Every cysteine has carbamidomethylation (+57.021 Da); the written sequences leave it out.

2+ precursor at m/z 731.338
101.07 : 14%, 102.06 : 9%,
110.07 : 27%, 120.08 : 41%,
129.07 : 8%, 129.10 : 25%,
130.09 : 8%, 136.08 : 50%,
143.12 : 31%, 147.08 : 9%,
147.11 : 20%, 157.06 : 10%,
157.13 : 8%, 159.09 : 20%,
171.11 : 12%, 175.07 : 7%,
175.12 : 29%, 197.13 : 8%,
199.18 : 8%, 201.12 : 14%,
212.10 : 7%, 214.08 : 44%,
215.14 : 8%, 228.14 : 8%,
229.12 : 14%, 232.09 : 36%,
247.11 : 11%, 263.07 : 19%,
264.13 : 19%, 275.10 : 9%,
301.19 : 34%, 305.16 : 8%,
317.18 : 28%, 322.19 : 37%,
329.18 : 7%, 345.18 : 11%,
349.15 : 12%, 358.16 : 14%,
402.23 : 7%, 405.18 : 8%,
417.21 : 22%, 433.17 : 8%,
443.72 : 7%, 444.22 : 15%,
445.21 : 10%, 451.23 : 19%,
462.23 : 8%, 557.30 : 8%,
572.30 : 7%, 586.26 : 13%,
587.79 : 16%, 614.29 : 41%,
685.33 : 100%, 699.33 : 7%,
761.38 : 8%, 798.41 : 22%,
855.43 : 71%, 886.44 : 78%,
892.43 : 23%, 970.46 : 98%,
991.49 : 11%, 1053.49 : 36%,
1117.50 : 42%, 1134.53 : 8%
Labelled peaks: y1 +R = 175.12; y2 +F = 322.19; y3 +E = 451.23; y4 +Y = 614.29; y5 +A = 685.33; y6 +I = 798.41; y7 +G = 855.43; y8 +D = 970.46; y9 +M(+15.99) = 1117.50; b2 +SS = 175.07; b3 +G = 232.09; b4 +L = 345.18; y2-NH3 = 305.16; y9-CH4SO = 1053.49; b2-H2O = 157.06; b3-H2O = 214.08; a2 = 147.08; a4 = 317.18; precursor-CH4SO^2+ = 699.33; internal-GL-CO = 143.12; internal-GL = 171.11; internal-M(+15.99)D = 263.07; internal-SGLM(+15.99) = 405.18; internal-GLM(+15.99)D = 433.17; Imm-E = 102.06; Imm-F = 120.08; Imm-Y = 136.08
Possible peptides:
1. SSGLM(+15.99)DGIAYEFR, 0.99
Chemical formula: C63H96N16O22S | Matched intensity: 60% | Backbone bonds with an ion: 11 of 12 | Organism: Danio rerio | Precursor neutral mass: 1460.661 Da

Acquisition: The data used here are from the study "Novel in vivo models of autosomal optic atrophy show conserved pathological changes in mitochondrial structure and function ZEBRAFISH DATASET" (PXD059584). The origin of the sample is Danio rerio. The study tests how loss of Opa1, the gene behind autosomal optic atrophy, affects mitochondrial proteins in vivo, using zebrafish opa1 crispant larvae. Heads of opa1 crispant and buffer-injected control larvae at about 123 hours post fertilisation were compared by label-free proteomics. Recorded for this sample: material: larval heads. The digesting enzyme was trypsin. The peptides were measured on Q Exactive. Charge deconvolution was applied to those fragments whose charge was readable.